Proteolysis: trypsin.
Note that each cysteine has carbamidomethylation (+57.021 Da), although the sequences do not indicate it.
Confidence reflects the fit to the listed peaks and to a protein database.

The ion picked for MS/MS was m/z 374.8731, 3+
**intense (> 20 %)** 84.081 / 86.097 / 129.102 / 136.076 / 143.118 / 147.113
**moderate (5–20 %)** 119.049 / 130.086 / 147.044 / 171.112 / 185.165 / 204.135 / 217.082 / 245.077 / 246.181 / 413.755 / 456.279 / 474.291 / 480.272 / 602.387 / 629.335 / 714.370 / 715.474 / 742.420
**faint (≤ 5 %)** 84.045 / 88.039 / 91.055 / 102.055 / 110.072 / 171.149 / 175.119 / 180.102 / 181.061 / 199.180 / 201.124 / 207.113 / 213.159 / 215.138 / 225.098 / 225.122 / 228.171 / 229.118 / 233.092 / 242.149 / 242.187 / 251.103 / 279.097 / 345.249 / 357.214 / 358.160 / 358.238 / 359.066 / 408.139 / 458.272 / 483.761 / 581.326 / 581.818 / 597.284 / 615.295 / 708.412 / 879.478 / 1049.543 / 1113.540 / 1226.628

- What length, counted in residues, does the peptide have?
  Residues: 9.

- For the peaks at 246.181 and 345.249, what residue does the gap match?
  It works out to 99.068, which fits valine (V) (residue mass 99.068).

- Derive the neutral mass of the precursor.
  Using (m/z − 1.00728) × 3, the mass is 1121.597 Da.

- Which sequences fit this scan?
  {"YDEIKEVVK": "high, 99%"}

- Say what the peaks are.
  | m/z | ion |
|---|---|
| 136.076 | immonium Y |
| 86.097 | immonium L/I |
| 129.102 | y1-H2O |
| 84.081 | immonium K-NH3 |
| 147.113 | y1 |
| 130.086 | y1-NH3 |
| 245.077 | internal DE |
| 602.387 | y5 |
| 480.272 | y8^2 |
| 217.082 | internal DE-CO |
| 474.291 | y4 |
| 715.474 | y6 |
| 413.755 | y7-H2O^2 |
| 456.279 | y4-H2O |
| 246.181 | y2 |
| 358.238 | y6^2 |
| 279.097 | b2 |
| 251.103 | a2 |
| 88.039 | immonium D |
| 84.045 | immonium E-H2O |
| 345.249 | y3 |
| 408.139 | b3 |
| 357.214 | internal KEV |
| 102.055 | immonium E |
| 358.160 | internal DEI |
| 228.171 | y2-H2O |
| 229.118 | internal EV |
| 201.124 | internal EV-CO |
| 242.187 | internal IK |